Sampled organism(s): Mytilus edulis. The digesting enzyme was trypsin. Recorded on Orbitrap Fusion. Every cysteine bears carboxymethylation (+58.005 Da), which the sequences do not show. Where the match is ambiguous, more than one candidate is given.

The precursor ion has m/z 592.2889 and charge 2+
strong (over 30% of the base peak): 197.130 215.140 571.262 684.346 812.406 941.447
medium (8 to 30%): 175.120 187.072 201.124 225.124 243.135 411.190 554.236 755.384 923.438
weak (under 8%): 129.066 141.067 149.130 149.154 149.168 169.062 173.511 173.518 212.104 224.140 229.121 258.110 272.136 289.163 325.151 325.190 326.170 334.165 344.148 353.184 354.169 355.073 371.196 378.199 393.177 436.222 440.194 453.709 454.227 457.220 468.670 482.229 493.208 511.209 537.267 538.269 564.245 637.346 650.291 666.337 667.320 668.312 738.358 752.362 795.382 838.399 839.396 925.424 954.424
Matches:
- ELEGALD(-18.01)NANR	strong
Monoisotopic mass: 1182.5629 Da | Mass error: +0.3 ppm | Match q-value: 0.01 | Precursor neutral mass: 1182.563 Da
Matched peaks: int. GA (129.07), int. EG-H2O (169.06), y1 (175.12), int. EG (187.07), a2 (215.14), b2-H2O (225.12), b2 (243.14), int. EGA (258.11), y2-NH3 (272.14), y2 (289.16), int. LD(-18.01)N (325.15), y6-NH3++ (334.17), b3-H2O (354.17), int. LEGA (371.20), y7++ (378.20), b4-H2O (411.19), y4-NH3 (457.22), b5-H2O (482.23), y5-NH3 (554.24), y5 (571.26), y6-H2O (666.34), y6-NH3 (667.32), y6 (684.35), y7-NH3 (738.36), y7 (755.38), y8-NH3 (795.38), y8 (812.41), y9-H2O (923.44), y9 (941.45)